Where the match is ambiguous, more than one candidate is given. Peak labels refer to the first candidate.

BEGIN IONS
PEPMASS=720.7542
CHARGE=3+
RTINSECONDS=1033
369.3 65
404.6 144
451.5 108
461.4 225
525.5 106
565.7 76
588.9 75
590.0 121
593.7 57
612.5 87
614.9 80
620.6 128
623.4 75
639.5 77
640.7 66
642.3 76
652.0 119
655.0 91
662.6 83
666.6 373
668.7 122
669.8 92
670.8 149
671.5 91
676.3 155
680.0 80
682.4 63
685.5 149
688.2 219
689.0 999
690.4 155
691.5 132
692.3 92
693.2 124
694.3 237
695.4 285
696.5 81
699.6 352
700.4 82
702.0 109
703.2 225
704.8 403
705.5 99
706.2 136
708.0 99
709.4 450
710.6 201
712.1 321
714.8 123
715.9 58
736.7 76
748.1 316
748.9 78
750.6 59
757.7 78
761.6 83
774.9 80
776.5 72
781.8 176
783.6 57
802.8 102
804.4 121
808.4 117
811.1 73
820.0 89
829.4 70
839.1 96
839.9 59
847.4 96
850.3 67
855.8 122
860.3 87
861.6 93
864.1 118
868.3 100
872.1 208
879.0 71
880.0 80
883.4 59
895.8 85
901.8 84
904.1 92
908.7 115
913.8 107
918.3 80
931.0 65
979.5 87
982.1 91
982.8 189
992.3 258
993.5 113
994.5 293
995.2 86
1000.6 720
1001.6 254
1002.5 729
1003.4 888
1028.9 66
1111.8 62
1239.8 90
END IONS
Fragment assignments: y1 (451.5), y2 (565.7), b5²⁺ (590.0), y8²⁺ (620.6), y3 (666.6), b8²⁺ (748.1), y4 (781.8), b10²⁺ (855.8), y5 (895.8), y6 (982.8), y7 (1111.8), y8 (1239.8)
Suggested sequence: (tmtpro)-K(tmtpro)AIQESNDTNK(tmtpro) - firm
Modified residues: a TMTpro tag on the N-terminus, a TMTpro tag on K1 and a TMTpro tag on K11
Molecular formula: C74[13C]21H161N19[15N]6O30
Calculated monoisotopic mass: 2159.2368 Da
Intensity explained: 12%
From protein: UPF0729 protein C18orf32 (C18orf32, Q8TCD1)
Location: 39-49
Taxon: Homo sapiens
Observed mass: 2159.241 Da
Order not shown by the fragments: K1-I3

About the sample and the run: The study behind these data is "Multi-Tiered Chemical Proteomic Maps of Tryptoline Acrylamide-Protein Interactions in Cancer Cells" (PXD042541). The material is from Homo sapiens. Human cancer cells treated with alkynylated stereoprobes; labelled proteins enriched and analysed by multiplexed chemoproteomic LC-MS/MS on Orbitrap Fusion/Eclipse. Sample details: strain: Ramos; material: cells. enzyme=trypsin. These are CID spectra. Low-resolution MS/MS; allow 0.5 m/z on fragment masses.